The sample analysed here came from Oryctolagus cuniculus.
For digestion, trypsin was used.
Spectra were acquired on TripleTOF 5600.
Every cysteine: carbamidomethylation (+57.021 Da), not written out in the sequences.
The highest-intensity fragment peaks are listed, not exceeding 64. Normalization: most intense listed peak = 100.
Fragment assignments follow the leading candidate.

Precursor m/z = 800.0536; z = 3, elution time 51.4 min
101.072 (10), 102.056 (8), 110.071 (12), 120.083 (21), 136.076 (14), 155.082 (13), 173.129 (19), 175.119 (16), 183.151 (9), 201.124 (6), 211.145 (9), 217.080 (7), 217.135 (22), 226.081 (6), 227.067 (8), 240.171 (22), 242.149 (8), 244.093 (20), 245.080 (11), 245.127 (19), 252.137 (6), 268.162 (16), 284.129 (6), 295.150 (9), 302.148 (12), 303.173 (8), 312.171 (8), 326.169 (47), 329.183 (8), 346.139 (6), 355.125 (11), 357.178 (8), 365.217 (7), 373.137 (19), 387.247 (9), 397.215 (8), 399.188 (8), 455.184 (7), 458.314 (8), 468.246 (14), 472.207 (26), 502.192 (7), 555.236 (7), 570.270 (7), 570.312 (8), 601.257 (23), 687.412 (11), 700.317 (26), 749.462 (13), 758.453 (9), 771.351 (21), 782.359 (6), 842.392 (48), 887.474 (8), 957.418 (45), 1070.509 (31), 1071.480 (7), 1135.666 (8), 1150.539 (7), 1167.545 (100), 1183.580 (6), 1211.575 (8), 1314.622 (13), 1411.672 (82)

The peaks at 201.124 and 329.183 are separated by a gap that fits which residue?
The match is glutamine (Q): gap 128.059, residue mass 128.059.

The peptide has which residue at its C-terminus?
R (arginine).

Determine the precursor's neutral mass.
2397.139 Da, calculated as (m/z − 1.00728) × 3.

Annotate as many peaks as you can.
101.072: imm. Q
110.071: imm. H
120.083: imm. F
155.082: int(PG)
173.129: a2
175.119: y1
183.151: int(IP-CO)
201.124: b2
211.145: int(IP)
217.135: int(FP-CO)
242.149: int(LQ)
244.093: int(QD)
245.127: int(FP)
268.162: int(PGI)
295.150: y2-NH3
302.148: int(FPG)
326.169: int(PLD)
329.183: b3
355.125: int(QDE-H2O)
357.178: int(LQD)
365.217: int(PGIP)
373.137: int(QDE)
455.184: y3-NH3
468.246: int(PLDAA)
472.207: y3
555.236: b5-H2O
601.257: y4
700.317: y5
771.351: y6
842.392: y7
957.418: y8
1070.509: y9
1150.539: y10-NH3
1167.545: y10
1314.622: y11
1411.672: y12

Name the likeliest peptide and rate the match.
SLQDEFPGIPFPLDAAVECHR - 99%